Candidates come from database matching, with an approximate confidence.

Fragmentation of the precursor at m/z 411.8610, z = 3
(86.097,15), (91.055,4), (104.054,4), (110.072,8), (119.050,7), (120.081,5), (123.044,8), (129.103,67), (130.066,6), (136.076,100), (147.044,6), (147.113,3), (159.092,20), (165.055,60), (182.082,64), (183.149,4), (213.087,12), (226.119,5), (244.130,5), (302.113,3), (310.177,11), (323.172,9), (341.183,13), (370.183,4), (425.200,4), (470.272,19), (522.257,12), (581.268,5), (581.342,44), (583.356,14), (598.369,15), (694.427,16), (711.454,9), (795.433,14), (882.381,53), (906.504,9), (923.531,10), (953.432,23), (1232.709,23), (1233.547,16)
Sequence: GTREHWDAVY (90%)
Formula: C55H76N16O17
Monoisotopic mass: 1232.5574 Da
Precursor error: +3.0 ppm
Intensity explained: 37%
Bond coverage: 4 of 9
Protein match: EEF1A lysine methyltransferase 2 (EEF1AKMT2, Q5JPI9)
Position in protein: 33-42
Measured neutral mass: 1232.561 Da
Residues the ladder does not order: G1-H5, W6-D7
What each peak is:
- imm(Y), 136.076
- y(1), 182.082
- b(7), 882.381
- b(8), 953.432
- imm(W), 159.092
- imm(H), 110.072
- b(5), 581.268

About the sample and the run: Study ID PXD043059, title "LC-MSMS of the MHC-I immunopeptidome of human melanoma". Species: Homo sapiens. Was there a digestion step? No, the peptides were measured without protease treatment. Instrument of acquisition: orbitrap.